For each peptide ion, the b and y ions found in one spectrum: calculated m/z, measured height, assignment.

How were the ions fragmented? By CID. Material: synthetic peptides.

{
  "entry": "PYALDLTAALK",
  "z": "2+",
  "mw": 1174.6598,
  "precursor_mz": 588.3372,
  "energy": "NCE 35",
  "mz": [260.197, 261.123, 331.234, 332.160, 402.271, 445.245, 458.279, 503.319, 539.811, 560.271, 616.403, 673.356, 731.430, 774.403, 844.514, 845.440, 915.551, 916.477, 1029.562, 1078.614],
  "intensity": [6, 29, 4, 33, 6, 11, 1, 16, 4, 40, 20, 8, 43, 4, 40, 19, 100, 59, 4, 17],
  "ion": ["y2", "b2", "y3", "b3", "y4", "b4", "y9++", "y5", "y10++", "b5", "y6", "b6", "y7", "b7", "y8", "b8", "y9", "b9", "b10", "y10"]
}

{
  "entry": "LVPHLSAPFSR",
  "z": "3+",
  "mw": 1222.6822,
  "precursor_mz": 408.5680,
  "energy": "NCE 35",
  "mz": [213.160, 253.640, 506.272, 718.425],
  "intensity": [10, 4, 100, 1],
  "ion": ["b2", "y4++", "y4", "b7"]
}

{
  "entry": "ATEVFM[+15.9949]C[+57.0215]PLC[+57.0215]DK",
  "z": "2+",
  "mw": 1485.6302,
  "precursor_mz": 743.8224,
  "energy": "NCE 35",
  "mz": [262.140, 302.135, 401.203, 422.170, 470.190, 535.254, 543.724, 548.271, 593.259, 632.307, 657.780, 695.307, 708.304, 792.338, 855.338, 939.373, 952.390, 1065.474, 1086.442, 1185.510, 1225.505, 1314.553, 1340.532],
  "intensity": [7, 8, 13, 22, 2, 2, 11, 9, 10, 46, 26, 23, 5, 67, 18, 49, 1, 17, 100, 25, 16, 4, 8],
  "ion": ["y2", "b3", "b4", "y3", "y7++", "y4", "y8++", "b5", "y9++", "y5", "y10++", "b6", "y11++", "y6", "b7", "y7", "b8", "b9", "y8", "y9", "b10", "y10", "b11"]
}

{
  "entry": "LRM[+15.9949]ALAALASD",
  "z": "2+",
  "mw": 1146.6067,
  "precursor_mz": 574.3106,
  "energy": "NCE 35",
  "mz": [221.077, 270.192, 292.114, 372.215, 405.198, 417.228, 428.757, 464.276, 476.235, 488.265, 507.792, 517.769, 547.272, 601.349, 660.356, 672.386, 731.393, 743.423, 856.507, 878.429, 927.544],
  "intensity": [25, 2, 19, 8, 15, 2, 36, 81, 17, 7, 100, 15, 15, 18, 2, 23, 1, 43, 69, 2, 66],
  "ion": ["y2", "b2", "y3", "b7++", "y4", "b3", "b8++", "b9++", "y5", "b4", "b10++", "y10++", "y6", "b5", "y7", "b6", "y8", "b7", "b8", "y9", "b9"]
}

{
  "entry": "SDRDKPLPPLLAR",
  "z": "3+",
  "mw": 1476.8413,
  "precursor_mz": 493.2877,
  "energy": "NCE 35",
  "mz": [285.192, 333.719, 350.175, 359.167, 406.717, 438.787, 455.243, 472.324, 474.194, 502.834, 503.769, 560.311, 569.377, 602.289, 616.854, 666.430, 699.342, 779.514, 812.426],
  "intensity": [9, 100, 8, 4, 41, 3, 25, 6, 8, 1, 1, 2, 42, 11, 1, 42, 4, 1, 37],
  "ion": ["y5++", "y6++", "b6++", "b3", "b7++", "y8++", "b8++", "y4", "b4", "y9++", "b9++", "b10++", "y5", "b5", "b11++", "y6", "b6", "y7", "b7"]
}

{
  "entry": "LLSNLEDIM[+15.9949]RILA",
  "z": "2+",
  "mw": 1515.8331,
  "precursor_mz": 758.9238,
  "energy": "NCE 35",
  "mz": [472.324, 541.334, 601.316, 602.324, 619.360, 645.840, 657.858, 670.377, 702.382, 714.400, 732.444, 785.404, 847.471, 898.488, 976.513, 1045.523, 1089.597, 1201.625, 1203.640, 1290.672, 1314.709],
  "intensity": [4, 3, 64, 3, 4, 6, 95, 4, 3, 100, 3, 3, 5, 2, 7, 2, 2, 5, 1, 2, 10],
  "ion": ["y4", "b5", "b10++", "y10++", "y5", "y11++", "b11++", "b6", "y12++", "b12++", "y6", "b7", "y7", "b8", "y8", "b9", "y9", "b10", "y10", "y11", "b11"]
}

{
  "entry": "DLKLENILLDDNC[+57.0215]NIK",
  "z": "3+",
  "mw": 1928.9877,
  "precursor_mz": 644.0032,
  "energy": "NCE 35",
  "mz": [229.118, 260.197, 324.660, 357.213, 374.240, 382.174, 413.737, 439.687, 470.297, 496.229, 526.821, 534.270, 552.771, 584.335, 599.340, 609.313, 648.313, 666.335, 698.870, 713.383, 730.856, 763.340, 778.885, 787.398, 826.467, 835.906, 851.446, 878.367, 892.448, 939.551, 991.451, 1052.635, 1104.535],
  "intensity": [4, 6, 2, 12, 5, 5, 22, 8, 51, 43, 62, 15, 27, 24, 14, 5, 2, 3, 9, 15, 2, 22, 11, 3, 67, 17, 9, 100, 87, 57, 60, 6, 6],
  "ion": ["b2", "y2", "y5++", "b3", "y3", "y6++", "b7++", "y7++", "b4", "y8++", "b9++", "y4", "y9++", "b10++", "b5", "y10++", "y5", "y11++", "b12++", "b6", "y12++", "y6", "b13++", "y13++", "b7", "b14++", "y14++", "y7", "b15++", "b8", "y8", "b9", "y9"]
}

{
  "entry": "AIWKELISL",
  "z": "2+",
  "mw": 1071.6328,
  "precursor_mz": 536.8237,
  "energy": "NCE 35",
  "mz": [185.128, 219.134, 314.676, 332.218, 371.208, 427.760, 445.302, 471.276, 499.303, 501.305, 574.345, 628.345, 702.440, 741.429, 854.513, 888.519, 941.545],
  "intensity": [12, 50, 2, 14, 4, 3, 31, 51, 4, 5, 4, 3, 9, 27, 100, 65, 26],
  "ion": ["b2", "y2", "b5++", "y3", "b3", "b7++", "y4", "b8++", "b4", "y8++", "y5", "b5", "y6", "b6", "b7", "y7", "b8"]
}

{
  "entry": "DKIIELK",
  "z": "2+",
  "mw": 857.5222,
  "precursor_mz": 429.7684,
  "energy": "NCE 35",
  "mz": [147.113, 244.129, 260.197, 356.716, 357.213, 372.255, 389.239, 470.297, 502.324, 599.340, 615.408, 712.424],
  "intensity": [9, 22, 84, 4, 22, 82, 9, 7, 59, 51, 100, 9],
  "ion": ["y1", "b2", "y2", "b6++", "b3", "y6++", "y3", "b4", "y4", "b5", "y5", "b6"]
}